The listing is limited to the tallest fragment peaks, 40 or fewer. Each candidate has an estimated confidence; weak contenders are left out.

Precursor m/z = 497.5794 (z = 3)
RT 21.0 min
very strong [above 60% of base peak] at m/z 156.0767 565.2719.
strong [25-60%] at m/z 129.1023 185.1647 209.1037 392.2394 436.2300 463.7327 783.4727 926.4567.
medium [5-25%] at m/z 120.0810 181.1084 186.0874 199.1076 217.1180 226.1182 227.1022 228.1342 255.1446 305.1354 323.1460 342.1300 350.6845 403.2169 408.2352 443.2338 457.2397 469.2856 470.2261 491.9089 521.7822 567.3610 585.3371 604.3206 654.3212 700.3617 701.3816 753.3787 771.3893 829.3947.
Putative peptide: HANLEPEDKTTVH (confident, 99%)
Modified residues: none; Precursor mass error: +0.2 ppm; Share of listed intensity explained: 62%; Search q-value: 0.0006; Protein: ATP-dependent DNA helicase Q1 (RECQL, P46063); Protein's organism: Homo sapiens; Observed mass: 1489.716 Da; Termini: one end was not made by the enzyme; Residues the ladder does not order: H1-A2, P6-E7
Fragment annotation: 156.0767 = y1, 255.1446 = y2, 457.2397 = y4, 585.3371 = y5, 700.3617 = y6, 350.6845 = y6^2, 926.4567 = y8, 463.7327 = y8^2, 209.1037 = b2, 323.1460 = b3, 436.2300 = b4, 565.2719 = b5, 305.1354 = b3-H2O, 181.1084 = a2, 408.2352 = a4, 186.0874 = int AN, 199.1076 = int EP-CO, 227.1022 = int EP, 228.1342 = int NL, 342.1300 = int PED, 470.2261 = int PEDK

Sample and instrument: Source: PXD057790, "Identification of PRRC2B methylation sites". The specimen is from Homo sapiens. Digestion: chymotrypsin. Run on Q Exactive, fragmented with HCD.